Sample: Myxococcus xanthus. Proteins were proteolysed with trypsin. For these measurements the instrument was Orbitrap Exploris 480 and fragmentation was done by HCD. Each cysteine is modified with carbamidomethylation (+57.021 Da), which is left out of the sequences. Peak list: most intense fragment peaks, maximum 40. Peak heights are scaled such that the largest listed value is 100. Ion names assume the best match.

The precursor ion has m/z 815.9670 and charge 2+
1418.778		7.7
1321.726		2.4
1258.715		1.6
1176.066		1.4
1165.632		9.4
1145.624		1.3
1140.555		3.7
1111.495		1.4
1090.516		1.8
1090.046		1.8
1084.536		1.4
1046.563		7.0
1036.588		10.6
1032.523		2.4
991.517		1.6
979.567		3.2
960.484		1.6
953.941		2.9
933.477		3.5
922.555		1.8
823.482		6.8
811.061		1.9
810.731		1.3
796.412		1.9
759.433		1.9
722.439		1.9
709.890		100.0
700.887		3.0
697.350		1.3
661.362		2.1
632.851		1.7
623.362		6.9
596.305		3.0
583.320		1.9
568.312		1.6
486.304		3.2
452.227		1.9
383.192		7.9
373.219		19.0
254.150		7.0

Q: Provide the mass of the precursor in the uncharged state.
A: 1629.919 Da = 2 × (m/z − 1.00728).

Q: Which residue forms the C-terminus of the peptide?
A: Arginine, R.

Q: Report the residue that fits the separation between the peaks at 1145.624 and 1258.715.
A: The residue matching the gap of 113.091 is leucine or isoleucine (L/I), residue mass 113.084.

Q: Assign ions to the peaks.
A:
ion	m/z
VPG internal	254.150
y3	373.219
PGVE internal	383.192
y4	486.304
y11 2+	583.320
y5	623.362
y12 2+	632.851
y13 2+	661.362
y14-H2O 2+	700.887
y14 2+	709.890
y15 2+	759.433
y7	823.482
y8	922.555
y9	979.567
y10	1036.588
b12	1145.624
y11	1165.632
b13	1258.715
y13	1321.726
y14	1418.778

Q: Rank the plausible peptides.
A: LVPGVEGGVTVHIPTR
Assignment confidence: very strong, 99%

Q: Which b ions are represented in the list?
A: b12 and b13.

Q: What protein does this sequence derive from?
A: Aconitate hydratase (acnA, A0A7Y4IGI1), residues 748 to 763; number of other genes with the same peptide: 1.

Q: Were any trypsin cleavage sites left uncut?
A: None were missed.

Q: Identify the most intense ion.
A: Peak at m/z 709.890, assigned y14 2+: the last 14 residues (PGVEGGVTVHIPTR), charge 2+.